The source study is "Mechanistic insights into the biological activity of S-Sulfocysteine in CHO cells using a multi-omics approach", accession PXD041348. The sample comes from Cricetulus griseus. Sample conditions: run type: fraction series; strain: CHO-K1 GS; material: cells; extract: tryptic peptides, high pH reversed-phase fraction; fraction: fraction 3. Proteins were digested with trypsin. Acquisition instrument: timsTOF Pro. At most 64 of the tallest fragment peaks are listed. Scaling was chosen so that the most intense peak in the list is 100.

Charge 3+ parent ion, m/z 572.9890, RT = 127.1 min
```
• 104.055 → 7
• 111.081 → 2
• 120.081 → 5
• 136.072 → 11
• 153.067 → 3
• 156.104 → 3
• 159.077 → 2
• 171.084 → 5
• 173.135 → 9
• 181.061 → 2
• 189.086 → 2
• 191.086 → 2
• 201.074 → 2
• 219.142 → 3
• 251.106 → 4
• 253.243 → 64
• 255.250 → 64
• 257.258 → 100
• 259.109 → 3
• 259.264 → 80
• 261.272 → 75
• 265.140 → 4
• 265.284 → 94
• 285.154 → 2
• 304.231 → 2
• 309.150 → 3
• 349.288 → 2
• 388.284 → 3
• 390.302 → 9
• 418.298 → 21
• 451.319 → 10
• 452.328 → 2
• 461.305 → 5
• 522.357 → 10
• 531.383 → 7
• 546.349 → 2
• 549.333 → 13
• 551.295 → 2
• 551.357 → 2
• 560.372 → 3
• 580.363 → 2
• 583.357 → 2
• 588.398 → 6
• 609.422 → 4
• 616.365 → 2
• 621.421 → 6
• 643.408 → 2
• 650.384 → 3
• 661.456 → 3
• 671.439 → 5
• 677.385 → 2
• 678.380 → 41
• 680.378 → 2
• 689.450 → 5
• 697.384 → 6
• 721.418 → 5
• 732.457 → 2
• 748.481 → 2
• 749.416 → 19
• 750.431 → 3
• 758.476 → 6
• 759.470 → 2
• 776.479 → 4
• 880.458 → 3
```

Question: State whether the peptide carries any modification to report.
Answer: Yes. Modification(s): a TMTpro tag on the N-terminus and a TMTpro tag on K9.

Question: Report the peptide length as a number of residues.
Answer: Number of residues: 10.

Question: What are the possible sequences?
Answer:
  [TMTpro]-LMEAMSEVK[TMTpro]A (confidence 99%)

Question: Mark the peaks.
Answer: 390.302 -> a1 | 418.298 -> b1 | 522.357 -> y2 | 549.333 -> b2 | 621.421 -> y3 | 650.384 -> a3 | 678.380 -> b3 | 721.418 -> a4 | 732.457 -> y4-H2O | 749.416 -> b4 | 880.458 -> b5

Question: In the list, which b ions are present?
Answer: b1, b2, b3, b4 and b5.

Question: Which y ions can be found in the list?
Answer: y2 and y3.